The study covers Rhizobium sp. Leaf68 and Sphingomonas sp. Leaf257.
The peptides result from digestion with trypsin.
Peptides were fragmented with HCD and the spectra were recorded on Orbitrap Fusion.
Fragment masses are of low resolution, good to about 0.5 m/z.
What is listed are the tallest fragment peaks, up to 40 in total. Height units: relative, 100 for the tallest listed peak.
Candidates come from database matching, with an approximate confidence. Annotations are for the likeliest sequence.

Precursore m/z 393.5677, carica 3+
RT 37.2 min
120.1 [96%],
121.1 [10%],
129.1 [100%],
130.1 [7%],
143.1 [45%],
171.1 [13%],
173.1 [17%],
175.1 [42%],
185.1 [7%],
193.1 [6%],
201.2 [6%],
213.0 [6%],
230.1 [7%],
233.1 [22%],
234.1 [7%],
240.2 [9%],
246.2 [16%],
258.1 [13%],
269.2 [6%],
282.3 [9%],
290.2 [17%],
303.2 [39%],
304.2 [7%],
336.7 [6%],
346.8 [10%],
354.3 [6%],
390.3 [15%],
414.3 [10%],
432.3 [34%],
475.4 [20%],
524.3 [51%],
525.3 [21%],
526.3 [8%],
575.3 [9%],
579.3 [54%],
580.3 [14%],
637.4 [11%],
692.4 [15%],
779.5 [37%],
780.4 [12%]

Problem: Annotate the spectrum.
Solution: y(1) +R (175.1), y(2) +K (303.2), y(3) +E (432.3), y(4) +F (579.3), y(4)(2+) (290.2), y(5) +L (692.4), y(5)(2+) (346.8), y(6) +S (779.5), y(6)(2+) (390.3), y(8)(2+) +GL (475.4), b(2) +TK (230.1), y(3)-18 (414.3), b(3)-18 (269.2), imm(F) (120.1), y(4) iso1 (580.3), y(6) iso1 (780.4)

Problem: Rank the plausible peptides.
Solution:
1. TKGLSLFEKR [99%]